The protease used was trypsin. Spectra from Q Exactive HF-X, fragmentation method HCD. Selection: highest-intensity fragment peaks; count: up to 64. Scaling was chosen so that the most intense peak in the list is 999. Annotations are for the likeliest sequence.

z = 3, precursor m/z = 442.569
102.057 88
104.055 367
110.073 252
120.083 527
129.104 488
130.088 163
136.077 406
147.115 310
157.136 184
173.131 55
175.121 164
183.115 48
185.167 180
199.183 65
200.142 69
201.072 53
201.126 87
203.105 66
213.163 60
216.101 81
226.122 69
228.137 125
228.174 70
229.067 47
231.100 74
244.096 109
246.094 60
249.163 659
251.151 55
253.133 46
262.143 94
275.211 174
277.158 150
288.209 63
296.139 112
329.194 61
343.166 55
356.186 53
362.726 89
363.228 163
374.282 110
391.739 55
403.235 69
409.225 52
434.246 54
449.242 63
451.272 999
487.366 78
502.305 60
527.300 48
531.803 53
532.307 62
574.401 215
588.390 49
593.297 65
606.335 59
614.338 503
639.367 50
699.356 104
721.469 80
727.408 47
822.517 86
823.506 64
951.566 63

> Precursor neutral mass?
With 1.00728 as the proton mass, (m/z − 1.00728) × 3 = 1324.685 Da.

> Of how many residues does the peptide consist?
Residue count: 11.

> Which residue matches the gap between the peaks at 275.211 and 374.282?
Peak-to-peak difference 99.071; matches valine (V), residue mass 99.068.

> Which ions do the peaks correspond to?
147.115 is y1; 275.211 is y2; 374.282 is y3; 487.366 is y4; 574.401 is y5; 721.469 is y6; 822.517 is y7; 951.566 is y8; 246.094 is b2; 129.104 is y1-H2O; 130.088 is y1-NH3; 531.803 is y9-H2O++; 229.067 is b2-NH3; 102.057 is immonium E; 104.055 is immonium M; 120.083 is immonium F; 532.307 is y9-H2O++ iso1

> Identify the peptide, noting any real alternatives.
MNEETFSLVKK, probability 99%